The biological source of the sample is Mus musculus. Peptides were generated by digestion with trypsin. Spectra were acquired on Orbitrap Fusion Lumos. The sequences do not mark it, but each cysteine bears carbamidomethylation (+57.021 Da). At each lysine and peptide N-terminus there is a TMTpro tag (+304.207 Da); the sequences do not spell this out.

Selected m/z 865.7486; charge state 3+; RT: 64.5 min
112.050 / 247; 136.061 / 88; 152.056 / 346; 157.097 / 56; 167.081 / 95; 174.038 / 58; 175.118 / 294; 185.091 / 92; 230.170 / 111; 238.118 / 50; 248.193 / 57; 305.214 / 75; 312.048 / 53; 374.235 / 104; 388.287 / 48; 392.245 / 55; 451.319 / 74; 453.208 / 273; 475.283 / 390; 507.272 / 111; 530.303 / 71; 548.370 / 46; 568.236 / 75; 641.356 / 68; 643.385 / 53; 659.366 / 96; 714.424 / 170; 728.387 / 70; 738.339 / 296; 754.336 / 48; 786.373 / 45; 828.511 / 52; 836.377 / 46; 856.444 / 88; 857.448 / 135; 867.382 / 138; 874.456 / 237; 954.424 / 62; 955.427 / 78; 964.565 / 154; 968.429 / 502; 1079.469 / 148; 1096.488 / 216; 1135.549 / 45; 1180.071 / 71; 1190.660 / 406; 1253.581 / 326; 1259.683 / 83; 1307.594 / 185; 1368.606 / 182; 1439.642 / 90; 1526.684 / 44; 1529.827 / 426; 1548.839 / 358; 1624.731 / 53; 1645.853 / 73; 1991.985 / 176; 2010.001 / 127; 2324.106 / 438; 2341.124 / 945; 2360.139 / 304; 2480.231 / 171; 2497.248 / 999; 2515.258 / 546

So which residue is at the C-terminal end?
Arginine, symbol R.

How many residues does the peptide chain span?
It has 20 residues.

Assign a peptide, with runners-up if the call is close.
SDCSVDGGRS[Phospho]PEHIAILQNR (high)

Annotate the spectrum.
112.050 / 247 [none]; 136.061 / 88 [none]; 152.056 / 346 [none]; 157.097 / 56 [none]; 167.081 / 95 [none]; 174.038 / 58 [none]; 175.118 / 294 [y1]; 185.091 / 92 [none]; 230.170 / 111 [none]; 238.118 / 50 [none]; 248.193 / 57 [none]; 305.214 / 75 [whole tag]; 312.048 / 53 [none]; 374.235 / 104 [none]; 388.287 / 48 [none]; 392.245 / 55 [b1]; 451.319 / 74 [none]; 453.208 / 273 [none]; 475.283 / 390 [none]; 507.272 / 111 [b2]; 530.303 / 71 [y4]; 548.370 / 46 [none]; 568.236 / 75 [none]; 641.356 / 68 [none]; 643.385 / 53 [y5]; 659.366 / 96 [none]; 714.424 / 170 [y6]; 728.387 / 70 [none]; 738.339 / 296 [none]; 754.336 / 48 [b4]; 786.373 / 45 [none]; 828.511 / 52 [none]; 836.377 / 46 [none]; 856.444 / 88 [none]; 857.448 / 135 [none]; 867.382 / 138 [none]; 874.456 / 237 [none]; 954.424 / 62 [none]; 955.427 / 78 [none]; 964.565 / 154 [y8]; 968.429 / 502 [b6]; 1079.469 / 148 [none]; 1096.488 / 216 [none]; 1135.549 / 45 [none]; 1180.071 / 71 [none]; 1190.660 / 406 [y10]; 1253.581 / 326 [none]; 1259.683 / 83 [y11-H3PO4]; 1307.594 / 185 [b10-H3PO4]; 1368.606 / 182 [none]; 1439.642 / 90 [none]; 1526.684 / 44 [none]; 1529.827 / 426 [y14-H3PO4]; 1548.839 / 358 [none]; 1624.731 / 53 [none]; 1645.853 / 73 [none]; 1991.985 / 176 [none]; 2010.001 / 127 [none]; 2324.106 / 438 [none]; 2341.124 / 945 [none]; 2360.139 / 304 [none]; 2480.231 / 171 [none]; 2497.248 / 999 [none]; 2515.258 / 546 [none]

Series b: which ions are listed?
b1, b2, b4 and b6.

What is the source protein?
LEK1 (Cenpf, Q155P7), residues 818 to 837.